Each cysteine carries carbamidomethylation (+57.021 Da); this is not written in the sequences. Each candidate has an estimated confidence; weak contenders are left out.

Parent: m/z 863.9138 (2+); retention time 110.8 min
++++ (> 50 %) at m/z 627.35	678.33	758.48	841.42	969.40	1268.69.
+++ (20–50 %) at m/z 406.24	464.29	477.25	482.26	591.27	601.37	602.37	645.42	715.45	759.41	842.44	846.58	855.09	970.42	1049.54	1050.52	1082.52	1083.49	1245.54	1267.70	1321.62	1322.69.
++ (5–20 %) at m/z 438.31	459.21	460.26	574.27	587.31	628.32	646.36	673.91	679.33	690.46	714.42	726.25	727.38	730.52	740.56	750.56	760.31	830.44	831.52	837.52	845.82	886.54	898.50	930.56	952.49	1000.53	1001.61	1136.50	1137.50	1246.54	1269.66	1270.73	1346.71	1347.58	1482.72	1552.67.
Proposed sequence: [-17.0265]-QVGLTYIQYSNACAR
Certainty: very high, 99%
Next best: none in contention
Formula: C75H115N21O24S; Share of listed intensity explained: 69%; Bonds covered: 11 of 14; Residues whose order the peaks leave open: Q1-G3, C13-A14
What each peak is:
969.40: y8
758.48: b7
841.42: y7
678.33: y6
627.35: b6-H2O
1082.52: y9
1049.54: b9
970.42: y8 isotope
645.42: b6
855.09: p-H2O^2+
759.41: b7 isotope
842.44: y7 isotope
591.27: y5
1321.62: b12
1083.49: y9 isotope
482.26: b5
1322.69: b12 isotope
464.29: b5-H2O
1245.54: y10
406.24: y3
477.25: y4
1246.54: y10 isotope
679.33: y6 isotope
459.21: y4-H2O
1136.50: b10
646.36: b6 isotope
673.91: y11^2+
952.49: y8-NH3
730.52: y12^2+
886.54: b8
1346.71: y11
740.56: b7-H2O
1137.50: b10 isotope
574.27: y5-NH3
1347.58: y11 isotope
1552.67: b14

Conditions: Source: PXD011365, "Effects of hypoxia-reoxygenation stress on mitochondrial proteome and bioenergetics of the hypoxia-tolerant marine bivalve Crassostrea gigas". The sample under study is from Magallana gigas. Experimental condition: material: gill mitochondria; extract: phosphoprotein-enriched mitochondrial proteins. The digest was prepared with trypsin. Ion dissociation was performed by CID. Fragment tolerance: 0.5 m/z.